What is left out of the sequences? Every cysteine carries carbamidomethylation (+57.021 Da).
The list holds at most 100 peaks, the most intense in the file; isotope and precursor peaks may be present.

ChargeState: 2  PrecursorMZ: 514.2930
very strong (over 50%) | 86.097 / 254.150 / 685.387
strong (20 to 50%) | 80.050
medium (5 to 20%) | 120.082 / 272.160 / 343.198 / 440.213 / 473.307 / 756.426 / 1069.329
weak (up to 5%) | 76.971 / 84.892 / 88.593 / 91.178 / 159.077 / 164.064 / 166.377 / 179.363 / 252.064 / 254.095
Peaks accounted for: 86.097 (immonium L/I); 159.077 (b2+); 254.150 (b3-H2O+); 272.160 (b3+); 343.198 (b4+); 440.213 (PDGAV internal); 473.307 (y5+); 685.387 (y7+); 756.426 (y8+)
Candidate sequences:
1. GTLAPDGAVVK, probable, 90%
Elemental formula: C45H78N12O15
Monoisotopic mass: 1026.5710 Da
Taxon: Nitrososphaera viennensis
Neutral mass: 1026.571 Da

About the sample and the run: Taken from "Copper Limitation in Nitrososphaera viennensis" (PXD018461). The sample derives from Nitrososphaera viennensis EN76. Conditions of this sample: strain: EN76; material: cells; treatment: copper limitation (TETA chelator); time: 13 days; extract: TRIzol protein extract. Proteolysis: trypsin. Source instrument: Q Exactive Plus. Fragments with a clear isotope pattern were recalculated as singly charged ions.